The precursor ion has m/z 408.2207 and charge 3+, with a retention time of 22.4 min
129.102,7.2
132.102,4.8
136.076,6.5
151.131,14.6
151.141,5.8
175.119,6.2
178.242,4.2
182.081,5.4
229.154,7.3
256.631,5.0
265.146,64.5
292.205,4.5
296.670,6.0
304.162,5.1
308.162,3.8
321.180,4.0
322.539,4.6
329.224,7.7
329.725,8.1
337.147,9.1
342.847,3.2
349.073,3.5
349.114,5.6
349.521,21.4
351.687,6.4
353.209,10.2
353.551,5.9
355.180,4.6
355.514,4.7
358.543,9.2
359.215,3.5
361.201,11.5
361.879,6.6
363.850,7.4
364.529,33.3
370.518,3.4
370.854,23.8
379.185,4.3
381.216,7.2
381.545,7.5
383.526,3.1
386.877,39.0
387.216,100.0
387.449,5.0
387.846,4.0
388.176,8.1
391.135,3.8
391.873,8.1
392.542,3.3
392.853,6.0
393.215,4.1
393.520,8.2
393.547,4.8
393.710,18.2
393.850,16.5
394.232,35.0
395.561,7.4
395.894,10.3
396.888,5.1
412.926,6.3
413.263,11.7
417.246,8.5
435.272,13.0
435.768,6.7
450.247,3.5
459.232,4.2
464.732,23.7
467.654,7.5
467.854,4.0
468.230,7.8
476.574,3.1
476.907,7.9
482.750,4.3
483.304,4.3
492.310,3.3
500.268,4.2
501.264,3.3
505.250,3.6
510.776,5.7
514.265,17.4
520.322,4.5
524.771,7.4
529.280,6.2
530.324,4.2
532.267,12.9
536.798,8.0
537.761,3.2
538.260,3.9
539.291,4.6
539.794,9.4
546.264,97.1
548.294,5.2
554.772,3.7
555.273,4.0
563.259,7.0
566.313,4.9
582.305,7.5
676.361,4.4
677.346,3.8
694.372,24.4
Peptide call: RRTDQMFLR
Chance of being right: 90%
Molecular formula: C51H87N19O14S | Precursor error: +0.2 ppm | Intensity explained: 14% | Cleavages seen: 5 of 8 | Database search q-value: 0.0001 | Protein match: Protein phosphatase 1F (PPM1F, P49593) | Residues: 236-244 | Organism: Homo sapiens
Fragment annotation: y1 (175.119); b4-17^2 (256.631); b4^2 (265.146); y3 (435.272); b7^2 (468.230); b8^2 (524.771); b4 (529.280); y4 (566.313); y5-17 (677.346); y5 (694.372)

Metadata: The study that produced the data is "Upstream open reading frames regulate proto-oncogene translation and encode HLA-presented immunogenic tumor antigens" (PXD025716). Species sampled: Homo sapiens. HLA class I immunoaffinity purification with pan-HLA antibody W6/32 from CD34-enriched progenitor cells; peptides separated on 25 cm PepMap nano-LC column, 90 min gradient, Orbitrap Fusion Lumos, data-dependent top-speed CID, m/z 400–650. Recorded for this sample: material: CD34-enriched hematopoietic progenitor cells from mobilized blood; clinical group: benign (no hematological malignancy); extract: HLA class I peptides (W6/32 immunoaffinity); method: nano-LC-MS/MS, Orbitrap Fusion Lumos, CID, positive. There was no protease digestion in this experiment. The data were collected using CID fragmentation.